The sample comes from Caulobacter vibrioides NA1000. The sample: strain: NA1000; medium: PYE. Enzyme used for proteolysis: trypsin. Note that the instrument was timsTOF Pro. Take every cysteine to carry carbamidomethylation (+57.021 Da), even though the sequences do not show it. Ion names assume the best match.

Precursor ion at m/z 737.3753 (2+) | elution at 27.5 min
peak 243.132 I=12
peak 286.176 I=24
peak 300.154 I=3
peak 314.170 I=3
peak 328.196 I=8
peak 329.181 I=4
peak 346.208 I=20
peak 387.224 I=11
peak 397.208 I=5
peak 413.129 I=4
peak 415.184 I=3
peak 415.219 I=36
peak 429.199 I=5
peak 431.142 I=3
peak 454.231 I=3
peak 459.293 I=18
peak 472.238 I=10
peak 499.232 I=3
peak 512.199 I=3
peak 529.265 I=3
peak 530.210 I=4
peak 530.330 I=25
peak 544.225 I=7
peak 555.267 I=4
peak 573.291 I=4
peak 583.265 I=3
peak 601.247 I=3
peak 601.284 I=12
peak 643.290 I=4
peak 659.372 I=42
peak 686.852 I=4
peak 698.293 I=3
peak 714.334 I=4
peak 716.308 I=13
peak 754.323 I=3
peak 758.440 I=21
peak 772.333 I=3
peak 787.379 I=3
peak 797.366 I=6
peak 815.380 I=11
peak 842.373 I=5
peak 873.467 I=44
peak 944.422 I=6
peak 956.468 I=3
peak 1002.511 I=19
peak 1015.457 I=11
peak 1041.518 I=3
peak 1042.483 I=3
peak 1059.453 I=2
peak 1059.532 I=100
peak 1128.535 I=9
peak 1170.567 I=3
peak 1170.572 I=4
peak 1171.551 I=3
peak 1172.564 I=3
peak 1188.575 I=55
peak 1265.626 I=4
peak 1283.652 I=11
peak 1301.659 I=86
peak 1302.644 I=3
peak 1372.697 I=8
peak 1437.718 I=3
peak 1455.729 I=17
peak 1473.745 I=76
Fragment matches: y3 346.208, y4 459.293, y5 530.330, y6 659.372, y7 758.440, y8 873.467, y9 1002.511, y10 1059.532, y11 1188.575, y12 1301.659, y13 1372.697, y13^2 686.852, b3 286.176, b4 415.219, b5 472.238, b6 601.284, b7 716.308, b8 815.380, b9 944.422, b10 1015.457, b11 1128.535, y3-H2O 328.196, y3-NH3 329.181, y10-H2O 1041.518, y11-H2O 1170.567, y11-NH3 1171.551, y12-H2O 1283.652, b4-H2O 397.208, b5-H2O 454.231, b7-H2O 698.293, b8-H2O 797.366, a4 387.224, a6 573.291, a8 787.379, p 1473.745, LE internal 243.132, LEG internal 300.154, ALE internal 314.170, DVEA internal 415.184, LEGE internal 429.199, EGED internal 431.142, y11-NH3 isotope 1172.564
Peptide matches:
1. TALEGEDVEAIQAK | 0.99
Modifications: none | Explained intensity: 89% | Bonds covered: 11 of 13 | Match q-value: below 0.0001 | Protein: Chaperone protein DnaK (dnaK, P20442) | Precursor neutral mass: 1472.736 Da